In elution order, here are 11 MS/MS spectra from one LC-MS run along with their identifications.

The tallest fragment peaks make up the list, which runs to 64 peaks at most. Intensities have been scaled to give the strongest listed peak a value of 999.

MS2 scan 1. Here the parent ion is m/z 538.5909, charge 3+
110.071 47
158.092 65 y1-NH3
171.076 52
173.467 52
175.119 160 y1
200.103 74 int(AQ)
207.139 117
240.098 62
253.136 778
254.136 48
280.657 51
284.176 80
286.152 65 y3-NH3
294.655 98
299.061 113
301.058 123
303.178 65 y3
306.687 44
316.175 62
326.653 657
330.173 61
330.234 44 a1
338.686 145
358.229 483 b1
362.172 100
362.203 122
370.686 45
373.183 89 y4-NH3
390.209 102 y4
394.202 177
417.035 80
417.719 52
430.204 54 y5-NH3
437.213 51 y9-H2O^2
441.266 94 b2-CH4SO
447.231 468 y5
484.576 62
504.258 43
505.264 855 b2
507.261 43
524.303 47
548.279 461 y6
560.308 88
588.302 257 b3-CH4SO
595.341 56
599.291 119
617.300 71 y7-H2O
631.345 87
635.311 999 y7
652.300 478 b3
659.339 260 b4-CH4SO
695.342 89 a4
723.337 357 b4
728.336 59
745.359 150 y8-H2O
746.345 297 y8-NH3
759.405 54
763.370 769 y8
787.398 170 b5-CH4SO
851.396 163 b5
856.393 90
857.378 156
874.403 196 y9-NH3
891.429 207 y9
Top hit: (tmt)-QM(ox)M(ox)AQQSTGSGAR
Confidence in the match: secure, 99%

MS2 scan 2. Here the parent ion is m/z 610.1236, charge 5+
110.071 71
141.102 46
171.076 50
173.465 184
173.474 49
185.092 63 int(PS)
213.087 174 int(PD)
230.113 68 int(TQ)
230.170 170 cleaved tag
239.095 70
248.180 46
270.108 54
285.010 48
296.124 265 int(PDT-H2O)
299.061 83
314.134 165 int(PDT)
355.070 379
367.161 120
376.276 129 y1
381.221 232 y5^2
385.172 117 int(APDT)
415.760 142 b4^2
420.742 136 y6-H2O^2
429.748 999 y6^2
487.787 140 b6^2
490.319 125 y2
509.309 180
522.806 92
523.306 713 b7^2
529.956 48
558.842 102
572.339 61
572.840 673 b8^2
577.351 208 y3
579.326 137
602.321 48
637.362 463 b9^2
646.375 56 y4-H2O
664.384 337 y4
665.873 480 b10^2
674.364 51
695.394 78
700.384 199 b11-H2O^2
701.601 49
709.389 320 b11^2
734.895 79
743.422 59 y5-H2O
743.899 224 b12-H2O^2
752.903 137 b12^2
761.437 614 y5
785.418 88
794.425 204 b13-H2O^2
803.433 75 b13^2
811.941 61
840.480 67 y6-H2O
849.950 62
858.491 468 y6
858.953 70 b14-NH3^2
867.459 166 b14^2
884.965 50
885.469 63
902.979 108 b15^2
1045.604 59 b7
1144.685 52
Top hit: (tmt)-K(tmt)AGDSGAVEGSSTQAPDTAPPSSNK(tmt)
Confidence in the match: secure, 99%

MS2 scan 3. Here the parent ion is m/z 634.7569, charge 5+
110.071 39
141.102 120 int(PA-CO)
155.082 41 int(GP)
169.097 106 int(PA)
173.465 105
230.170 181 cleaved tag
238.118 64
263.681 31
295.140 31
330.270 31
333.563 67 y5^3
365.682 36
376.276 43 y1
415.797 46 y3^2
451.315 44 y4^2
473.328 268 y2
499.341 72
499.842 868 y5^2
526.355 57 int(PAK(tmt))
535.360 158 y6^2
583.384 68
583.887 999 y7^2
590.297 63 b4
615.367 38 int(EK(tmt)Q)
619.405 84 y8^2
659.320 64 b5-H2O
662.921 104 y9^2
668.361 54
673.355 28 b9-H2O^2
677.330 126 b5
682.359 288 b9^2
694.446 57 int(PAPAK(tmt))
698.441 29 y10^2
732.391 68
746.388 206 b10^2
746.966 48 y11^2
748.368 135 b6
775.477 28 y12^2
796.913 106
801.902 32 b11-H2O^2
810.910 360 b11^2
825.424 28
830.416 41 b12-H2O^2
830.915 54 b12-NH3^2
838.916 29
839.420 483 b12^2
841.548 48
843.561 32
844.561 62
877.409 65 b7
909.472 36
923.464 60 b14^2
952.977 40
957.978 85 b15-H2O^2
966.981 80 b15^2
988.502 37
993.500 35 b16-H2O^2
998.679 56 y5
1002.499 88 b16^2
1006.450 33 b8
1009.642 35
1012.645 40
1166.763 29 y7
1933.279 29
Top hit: (tmt)-ESSGSAEEK(tmt)QEGPASAPAPAK(tmt)PK(tmt)
Confidence in the match: secure, 99%

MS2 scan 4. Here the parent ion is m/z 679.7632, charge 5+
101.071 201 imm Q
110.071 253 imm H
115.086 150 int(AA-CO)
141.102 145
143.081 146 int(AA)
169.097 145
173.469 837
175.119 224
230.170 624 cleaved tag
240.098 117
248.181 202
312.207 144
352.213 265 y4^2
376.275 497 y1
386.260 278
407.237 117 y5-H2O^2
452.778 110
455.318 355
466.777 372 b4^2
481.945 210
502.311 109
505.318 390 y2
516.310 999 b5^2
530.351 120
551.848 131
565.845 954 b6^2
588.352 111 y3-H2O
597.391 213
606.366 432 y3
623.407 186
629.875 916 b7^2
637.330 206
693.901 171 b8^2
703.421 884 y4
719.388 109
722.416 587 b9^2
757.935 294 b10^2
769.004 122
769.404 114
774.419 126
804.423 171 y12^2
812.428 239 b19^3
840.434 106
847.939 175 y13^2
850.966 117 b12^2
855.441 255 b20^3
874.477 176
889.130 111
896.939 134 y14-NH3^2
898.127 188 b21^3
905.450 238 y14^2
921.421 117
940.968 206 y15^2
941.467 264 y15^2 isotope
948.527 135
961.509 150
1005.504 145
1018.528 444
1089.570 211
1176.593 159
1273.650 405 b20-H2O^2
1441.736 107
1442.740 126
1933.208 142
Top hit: (tmt)-SEK(tmt)EVVQQGAADSAARPHDEQPTEK(tmt)
Confidence in the match: secure, 99%

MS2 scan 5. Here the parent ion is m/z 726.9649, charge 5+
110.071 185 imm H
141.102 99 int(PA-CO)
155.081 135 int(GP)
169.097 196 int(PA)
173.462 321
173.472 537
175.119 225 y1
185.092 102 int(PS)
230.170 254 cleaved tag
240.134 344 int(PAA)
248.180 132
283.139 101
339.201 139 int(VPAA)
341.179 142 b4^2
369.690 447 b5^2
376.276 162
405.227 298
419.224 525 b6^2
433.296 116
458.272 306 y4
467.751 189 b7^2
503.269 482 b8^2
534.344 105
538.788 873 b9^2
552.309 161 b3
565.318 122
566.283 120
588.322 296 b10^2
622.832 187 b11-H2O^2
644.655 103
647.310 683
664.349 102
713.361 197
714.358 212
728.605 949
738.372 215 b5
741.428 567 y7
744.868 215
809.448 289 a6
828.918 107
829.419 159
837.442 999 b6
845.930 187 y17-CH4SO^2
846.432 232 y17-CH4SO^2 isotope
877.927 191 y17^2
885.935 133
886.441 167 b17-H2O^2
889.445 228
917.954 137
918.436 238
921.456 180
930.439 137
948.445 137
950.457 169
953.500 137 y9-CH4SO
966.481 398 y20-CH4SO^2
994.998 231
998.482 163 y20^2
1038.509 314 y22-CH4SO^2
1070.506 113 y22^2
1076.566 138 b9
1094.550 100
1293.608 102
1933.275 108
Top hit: (tmt)-QGHEGVPAAVSTQSGPGSGAGRPSPDEM(ox)PSVPVSR
Confidence in the match: probable, 90%

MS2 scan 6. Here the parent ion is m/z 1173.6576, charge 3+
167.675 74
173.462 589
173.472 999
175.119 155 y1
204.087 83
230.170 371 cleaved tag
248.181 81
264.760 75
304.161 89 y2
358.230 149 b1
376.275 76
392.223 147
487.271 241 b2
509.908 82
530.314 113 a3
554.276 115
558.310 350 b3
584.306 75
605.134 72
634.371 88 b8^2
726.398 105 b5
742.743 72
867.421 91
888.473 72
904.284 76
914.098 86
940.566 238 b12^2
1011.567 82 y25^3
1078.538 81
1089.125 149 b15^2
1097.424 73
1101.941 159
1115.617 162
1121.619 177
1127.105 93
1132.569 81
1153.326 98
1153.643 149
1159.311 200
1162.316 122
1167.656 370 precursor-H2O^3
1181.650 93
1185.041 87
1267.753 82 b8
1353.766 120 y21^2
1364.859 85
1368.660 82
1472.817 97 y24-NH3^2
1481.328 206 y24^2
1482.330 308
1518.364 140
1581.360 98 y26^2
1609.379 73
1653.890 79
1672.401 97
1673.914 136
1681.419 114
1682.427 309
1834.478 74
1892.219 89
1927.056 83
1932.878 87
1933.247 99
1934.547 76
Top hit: (tmt)-QEAPASPK(tmt)PASK(tmt)PAETPAVTLGNREER
Confidence in the match: probable, 90%

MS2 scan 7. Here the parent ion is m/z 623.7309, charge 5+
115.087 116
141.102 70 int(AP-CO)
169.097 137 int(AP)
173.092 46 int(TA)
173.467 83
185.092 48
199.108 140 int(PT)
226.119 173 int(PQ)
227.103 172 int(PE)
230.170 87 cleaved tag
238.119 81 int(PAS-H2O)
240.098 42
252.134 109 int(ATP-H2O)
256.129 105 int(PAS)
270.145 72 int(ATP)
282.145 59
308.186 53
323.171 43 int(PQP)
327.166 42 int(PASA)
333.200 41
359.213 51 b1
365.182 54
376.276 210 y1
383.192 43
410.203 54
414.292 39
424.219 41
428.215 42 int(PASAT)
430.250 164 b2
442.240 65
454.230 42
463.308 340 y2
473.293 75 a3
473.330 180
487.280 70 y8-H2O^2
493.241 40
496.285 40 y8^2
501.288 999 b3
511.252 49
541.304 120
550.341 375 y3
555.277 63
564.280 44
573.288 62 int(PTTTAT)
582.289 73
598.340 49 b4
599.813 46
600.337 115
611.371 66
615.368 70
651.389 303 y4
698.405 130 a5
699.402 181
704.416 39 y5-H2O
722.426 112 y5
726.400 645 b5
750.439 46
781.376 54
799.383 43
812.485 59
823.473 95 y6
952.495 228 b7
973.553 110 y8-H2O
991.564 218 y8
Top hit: (tmt)-EAAPQPEPTTTATPASATTAPATATSSK(tmt)
Confidence in the match: probable, 90%

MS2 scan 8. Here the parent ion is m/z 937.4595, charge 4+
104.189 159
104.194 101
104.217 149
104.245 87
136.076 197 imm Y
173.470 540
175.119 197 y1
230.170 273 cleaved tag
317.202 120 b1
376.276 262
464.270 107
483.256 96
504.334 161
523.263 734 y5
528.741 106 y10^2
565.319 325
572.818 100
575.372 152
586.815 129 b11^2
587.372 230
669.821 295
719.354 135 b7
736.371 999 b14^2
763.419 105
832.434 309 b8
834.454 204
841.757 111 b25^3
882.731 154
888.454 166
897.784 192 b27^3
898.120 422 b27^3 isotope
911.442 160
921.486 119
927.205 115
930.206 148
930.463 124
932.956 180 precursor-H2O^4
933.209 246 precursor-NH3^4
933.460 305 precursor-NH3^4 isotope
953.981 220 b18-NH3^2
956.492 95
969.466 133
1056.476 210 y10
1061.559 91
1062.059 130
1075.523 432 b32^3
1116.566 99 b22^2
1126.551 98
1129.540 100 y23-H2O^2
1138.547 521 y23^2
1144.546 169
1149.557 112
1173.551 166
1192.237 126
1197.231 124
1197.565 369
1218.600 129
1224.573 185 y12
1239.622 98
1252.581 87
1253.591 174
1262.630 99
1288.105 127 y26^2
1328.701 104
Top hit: (tmt)-SGGSGSGLPSRPSDQRPAPGPGGYAPAPTGYDGYAGR
Confidence in the match: probable, 90%

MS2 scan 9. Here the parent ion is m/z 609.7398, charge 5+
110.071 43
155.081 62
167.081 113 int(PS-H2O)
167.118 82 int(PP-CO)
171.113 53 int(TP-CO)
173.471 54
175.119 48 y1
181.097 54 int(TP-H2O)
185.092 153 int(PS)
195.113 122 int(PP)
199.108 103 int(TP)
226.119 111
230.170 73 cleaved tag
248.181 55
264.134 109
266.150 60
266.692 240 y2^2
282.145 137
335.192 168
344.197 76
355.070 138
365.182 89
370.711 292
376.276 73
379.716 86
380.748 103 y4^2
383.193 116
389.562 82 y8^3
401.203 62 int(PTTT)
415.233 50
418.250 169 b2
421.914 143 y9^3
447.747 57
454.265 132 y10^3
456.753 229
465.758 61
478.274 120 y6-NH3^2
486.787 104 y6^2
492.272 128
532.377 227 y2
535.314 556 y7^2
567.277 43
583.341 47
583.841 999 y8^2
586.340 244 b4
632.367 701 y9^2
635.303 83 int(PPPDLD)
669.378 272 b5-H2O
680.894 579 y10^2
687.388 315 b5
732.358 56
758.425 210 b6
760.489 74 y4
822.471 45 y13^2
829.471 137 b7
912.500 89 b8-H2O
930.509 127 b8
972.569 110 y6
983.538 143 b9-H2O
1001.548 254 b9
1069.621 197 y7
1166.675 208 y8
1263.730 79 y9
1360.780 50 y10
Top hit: (tmt)-STPATAATAPTTTPSVPPPPPDLDK(tmt)R
Confidence in the match: secure, 99%

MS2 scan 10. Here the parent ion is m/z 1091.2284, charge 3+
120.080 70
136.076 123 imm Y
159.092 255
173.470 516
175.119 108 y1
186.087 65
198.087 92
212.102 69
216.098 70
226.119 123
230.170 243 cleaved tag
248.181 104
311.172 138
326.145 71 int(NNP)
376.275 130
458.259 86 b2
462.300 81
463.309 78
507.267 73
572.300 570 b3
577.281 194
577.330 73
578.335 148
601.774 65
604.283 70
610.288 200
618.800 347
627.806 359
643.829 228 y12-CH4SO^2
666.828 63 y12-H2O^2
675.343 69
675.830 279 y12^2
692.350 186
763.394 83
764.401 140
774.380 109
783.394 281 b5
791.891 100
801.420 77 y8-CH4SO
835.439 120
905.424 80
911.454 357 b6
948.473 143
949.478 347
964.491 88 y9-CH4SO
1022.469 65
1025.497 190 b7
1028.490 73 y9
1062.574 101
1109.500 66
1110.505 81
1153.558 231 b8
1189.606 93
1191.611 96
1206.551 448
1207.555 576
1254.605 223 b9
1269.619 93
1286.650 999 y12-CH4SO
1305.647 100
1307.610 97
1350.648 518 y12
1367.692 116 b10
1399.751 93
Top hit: (tmt)-NNNPNQNQTLQSILIPPQYGGLSM(ox)TQR
Confidence in the match: probable, 90%

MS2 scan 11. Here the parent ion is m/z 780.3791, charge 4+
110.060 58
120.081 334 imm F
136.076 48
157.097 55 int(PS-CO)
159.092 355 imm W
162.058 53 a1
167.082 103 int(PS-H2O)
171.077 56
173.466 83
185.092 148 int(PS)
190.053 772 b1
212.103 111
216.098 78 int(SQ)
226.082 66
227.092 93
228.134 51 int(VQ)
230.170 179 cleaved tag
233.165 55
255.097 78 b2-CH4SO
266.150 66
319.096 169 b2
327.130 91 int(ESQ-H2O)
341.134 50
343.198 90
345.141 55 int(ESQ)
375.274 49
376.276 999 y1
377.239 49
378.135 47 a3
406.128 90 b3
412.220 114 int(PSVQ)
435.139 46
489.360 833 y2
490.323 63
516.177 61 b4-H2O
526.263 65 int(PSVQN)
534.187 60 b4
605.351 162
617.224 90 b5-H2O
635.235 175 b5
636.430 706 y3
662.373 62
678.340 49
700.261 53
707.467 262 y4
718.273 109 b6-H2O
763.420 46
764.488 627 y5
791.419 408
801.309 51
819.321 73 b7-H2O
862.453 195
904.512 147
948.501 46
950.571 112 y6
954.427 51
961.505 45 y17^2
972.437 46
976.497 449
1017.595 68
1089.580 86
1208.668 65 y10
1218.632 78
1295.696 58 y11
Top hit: (ac)-M(ox)ESQTTTTTSAPSVQNTSGGGSWGAFLK(tmt)
Confidence in the match: secure, 99%

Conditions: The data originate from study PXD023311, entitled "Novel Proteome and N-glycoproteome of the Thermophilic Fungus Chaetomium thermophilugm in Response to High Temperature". The biological source of the sample is Thermochaetoides thermophila. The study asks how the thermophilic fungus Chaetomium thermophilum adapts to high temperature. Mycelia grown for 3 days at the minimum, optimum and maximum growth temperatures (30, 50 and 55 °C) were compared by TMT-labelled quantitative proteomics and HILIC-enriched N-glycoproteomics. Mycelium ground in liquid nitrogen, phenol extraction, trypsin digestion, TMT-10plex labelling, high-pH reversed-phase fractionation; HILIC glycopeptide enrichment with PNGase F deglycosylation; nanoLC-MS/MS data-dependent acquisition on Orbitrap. Sample details: strain: CGMCC 3.17990; material: mycelium; medium: CCM medium; time: 3 days growth; temperature: 30, 50 and 55 °C mixed in one TMT set; fraction: 4. The protease used was trypsin. The peptide ions were fragmented by HCD; the mass spectrometer was Q Exactive Plus.